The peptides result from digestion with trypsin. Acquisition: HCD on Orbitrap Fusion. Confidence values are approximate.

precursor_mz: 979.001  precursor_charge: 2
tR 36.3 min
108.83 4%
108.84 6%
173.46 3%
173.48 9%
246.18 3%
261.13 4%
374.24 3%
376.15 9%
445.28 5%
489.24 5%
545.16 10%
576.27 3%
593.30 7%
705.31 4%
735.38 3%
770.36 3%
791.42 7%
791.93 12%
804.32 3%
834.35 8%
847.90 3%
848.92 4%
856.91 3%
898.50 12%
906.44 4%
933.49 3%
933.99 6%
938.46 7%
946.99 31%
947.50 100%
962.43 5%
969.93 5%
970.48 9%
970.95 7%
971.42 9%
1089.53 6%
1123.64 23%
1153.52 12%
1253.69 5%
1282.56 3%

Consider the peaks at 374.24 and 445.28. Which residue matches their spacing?
The interval measures 71.04 and matches alanine (A), residue mass 71.04.

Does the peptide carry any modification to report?
Yes, namely oxidation on M1.

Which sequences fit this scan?
M(ox)LDLSEEPKPENIAQVK (99%)

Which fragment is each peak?
y(2) at 246.18; b(2) at 261.13; y(3) at 374.24; b(3) at 376.15; y(4) at 445.28; b(4) at 489.24; b(5) at 576.27; b(6) at 705.31; y(14)++ at 791.42; y(14)++ isotope at 791.93; b(7) at 834.35; b(15)-NH3++ at 847.90; y(8) at 898.50; prec-CH4SO++ at 946.99; prec-NH3++ at 970.48; y(10) at 1123.64

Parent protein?
Fructose-bisphosphate aldolase (SJAG_03373, B6K424), residues 160 to 176; it is shared, with other genes numbering 1.

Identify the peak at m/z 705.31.
The ion at m/z 705.31 is b(6), corresponding to the first 6 residues (MLDLSE), charge 1+.

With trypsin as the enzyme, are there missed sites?
Count: 0.

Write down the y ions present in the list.
y2, y3, y4, y8, y10 and y14.